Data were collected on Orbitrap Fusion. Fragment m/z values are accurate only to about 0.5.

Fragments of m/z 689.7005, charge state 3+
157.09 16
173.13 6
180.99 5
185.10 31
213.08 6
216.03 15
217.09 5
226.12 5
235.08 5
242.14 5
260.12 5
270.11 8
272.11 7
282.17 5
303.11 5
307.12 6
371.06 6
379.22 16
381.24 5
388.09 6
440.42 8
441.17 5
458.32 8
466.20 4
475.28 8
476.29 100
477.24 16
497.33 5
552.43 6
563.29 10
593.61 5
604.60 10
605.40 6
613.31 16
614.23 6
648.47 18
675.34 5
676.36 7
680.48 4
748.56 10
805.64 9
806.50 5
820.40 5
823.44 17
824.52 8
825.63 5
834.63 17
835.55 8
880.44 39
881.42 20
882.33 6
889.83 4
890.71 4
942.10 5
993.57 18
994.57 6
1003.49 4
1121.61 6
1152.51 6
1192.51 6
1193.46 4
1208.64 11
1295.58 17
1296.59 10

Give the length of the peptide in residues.
It has 20 residues.

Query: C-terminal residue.
Arginine (R)

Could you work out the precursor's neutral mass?
2066.080 Da, obtained as 3 × (m/z − 1.00728).

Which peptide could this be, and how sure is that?
LASQGDSISSQLGPIHPPPR(+10) - 0.99

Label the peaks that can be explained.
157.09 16 a2
173.13 6 unassigned
180.99 5 unassigned
185.10 31 y1 or b2
213.08 6 unassigned
216.03 15 unassigned
217.09 5 unassigned
226.12 5 unassigned
235.08 5 unassigned
242.14 5 unassigned
260.12 5 unassigned
270.11 8 unassigned
272.11 7 b3
282.17 5 y2
303.11 5 unassigned
307.12 6 y5^2
371.06 6 unassigned
379.22 16 y3
381.24 5 unassigned
388.09 6 unassigned
440.42 8 unassigned
441.17 5 unassigned
458.32 8 y4-H2O
466.20 4 unassigned
475.28 8 unassigned
476.29 100 y4
477.24 16 y4 isotope
497.33 5 y9^2
552.43 6 unassigned
563.29 10 unassigned
593.61 5 unassigned
604.60 10 y11^2
605.40 6 unassigned
613.31 16 y5
614.23 6 y5 isotope
648.47 18 y12^2
675.34 5 unassigned
676.36 7 unassigned
680.48 4 unassigned
748.56 10 y14^2
805.64 9 unassigned
806.50 5 unassigned
820.40 5 unassigned
823.44 17 y7
824.52 8 y7 isotope
825.63 5 unassigned
834.63 17 y16^2
835.55 8 unassigned
880.44 39 y8
881.42 20 y8 isotope
882.33 6 unassigned
889.83 4 unassigned
890.71 4 unassigned
942.10 5 unassigned
993.57 18 y9
994.57 6 y9 isotope
1003.49 4 unassigned
1121.61 6 y10
1152.51 6 unassigned
1192.51 6 unassigned
1193.46 4 unassigned
1208.64 11 y11
1295.58 17 y12
1296.59 10 y12 isotope

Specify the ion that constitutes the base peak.
The m/z 476.29 peak is y4, meaning the last 4 residues (PPPR), charge 1+.

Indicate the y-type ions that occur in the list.
y2, y3, y4, y5, y7, y8, y9, y10, y11, y12, y14 and y16.

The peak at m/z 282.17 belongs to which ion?
m/z 282.17 is identified as y2, representing the last 2 residues (PR), charge 1+.